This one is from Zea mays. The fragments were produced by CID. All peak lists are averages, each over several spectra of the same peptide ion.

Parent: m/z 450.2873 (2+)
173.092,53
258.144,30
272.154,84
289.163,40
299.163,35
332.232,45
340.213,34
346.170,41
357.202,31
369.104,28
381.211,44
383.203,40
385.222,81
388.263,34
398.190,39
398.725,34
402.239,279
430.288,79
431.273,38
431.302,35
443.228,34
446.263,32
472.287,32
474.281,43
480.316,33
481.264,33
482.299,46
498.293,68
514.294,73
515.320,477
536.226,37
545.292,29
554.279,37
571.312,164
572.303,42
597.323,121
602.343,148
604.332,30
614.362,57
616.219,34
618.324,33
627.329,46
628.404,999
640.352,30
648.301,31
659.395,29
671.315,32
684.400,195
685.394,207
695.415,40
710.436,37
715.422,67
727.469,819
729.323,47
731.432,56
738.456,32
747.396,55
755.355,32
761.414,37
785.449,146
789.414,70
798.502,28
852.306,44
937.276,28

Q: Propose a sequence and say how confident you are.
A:
* TAVLLLNR - high

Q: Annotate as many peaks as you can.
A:
289.16  y2 +NR
402.24  y3 +L
515.32  y4 +L
628.40  y5 +L
727.47  y6 +V
798.50  y7 +A
173.09  b2 +TA
272.15  b3 +V
498.29  y4-17
710.44  y6-17
480.32  b5-18

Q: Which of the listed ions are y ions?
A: y2, y3, y4, y5, y6 and y7.

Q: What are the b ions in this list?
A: b2 and b3.